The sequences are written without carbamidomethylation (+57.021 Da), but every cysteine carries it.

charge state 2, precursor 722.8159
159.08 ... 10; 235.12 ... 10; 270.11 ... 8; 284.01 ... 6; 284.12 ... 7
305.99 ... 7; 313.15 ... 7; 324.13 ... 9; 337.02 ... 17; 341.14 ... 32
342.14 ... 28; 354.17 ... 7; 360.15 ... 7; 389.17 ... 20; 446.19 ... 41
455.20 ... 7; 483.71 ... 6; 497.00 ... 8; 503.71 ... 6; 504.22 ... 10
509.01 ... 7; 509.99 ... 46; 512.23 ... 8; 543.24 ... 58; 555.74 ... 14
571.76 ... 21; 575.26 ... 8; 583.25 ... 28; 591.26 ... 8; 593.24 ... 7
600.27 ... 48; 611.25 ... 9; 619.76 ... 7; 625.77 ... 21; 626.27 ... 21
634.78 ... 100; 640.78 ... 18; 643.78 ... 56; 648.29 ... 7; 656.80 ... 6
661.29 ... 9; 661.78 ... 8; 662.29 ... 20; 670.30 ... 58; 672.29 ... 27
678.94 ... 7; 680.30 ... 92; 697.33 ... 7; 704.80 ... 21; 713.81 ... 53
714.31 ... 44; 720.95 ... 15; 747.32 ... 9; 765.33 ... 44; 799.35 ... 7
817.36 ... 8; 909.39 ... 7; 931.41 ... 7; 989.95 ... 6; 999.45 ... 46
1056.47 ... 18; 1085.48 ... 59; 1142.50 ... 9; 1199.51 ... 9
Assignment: TGSGGPGNHPHGPDAS (prob. 99%)
Mods: none
Intensity explained: 80%
Bonds covered: 13 of 15
From protein: Fermitin family homolog 3 (FERMT3, Q86UX7)
Precursor neutral mass: 1443.617 Da
Stretches of unproven order: P6-G7, P13-D14
Annotation: 389.17 = y(4), 446.19 = y(5) +G, 583.25 = y(6) +H, 680.30 = y(7) +P, 817.36 = y(8) +H, 931.41 = y(9) +N, 1085.48 = y(11) +PG, 543.24 = y(11)++, 1142.50 = y(12) +G, 571.76 = y(12)++, 1199.51 = y(13) +G, 600.27 = y(13)++, 643.78 = y(14)++ +S, 672.29 = y(15)++ +G, 159.08 = b(2) +TG, 360.15 = b(5) +SGG, 765.33 = b(9), 999.45 = b(11) +PH, 1056.47 = b(12) +G, 634.78 = b(14)++ +PD, 670.30 = b(15)++ +A, 662.29 = y(7)-H2O, 799.35 = y(8)-H2O, 591.26 = y(13)-H2O++, 342.14 = b(5)-H2O, 611.25 = b(8)-NH3, 747.32 = b(9)-H2O, 625.77 = b(14)-H2O++, 626.27 = b(14)-NH3++, 661.29 = b(15)-H2O++, 661.78 = b(15)-NH3++, 713.81 = p-H2O++, 714.31 = p-NH3++, 235.12 = int. HP, 270.11 = int. GPD, 284.12 = int. PDA, 341.14 = int. GPDA, 504.22 = int. PHGPD, 575.26 = int. PHGPDA

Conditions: Sample source (organism): Homo sapiens. Fragment ions were generated by HCD.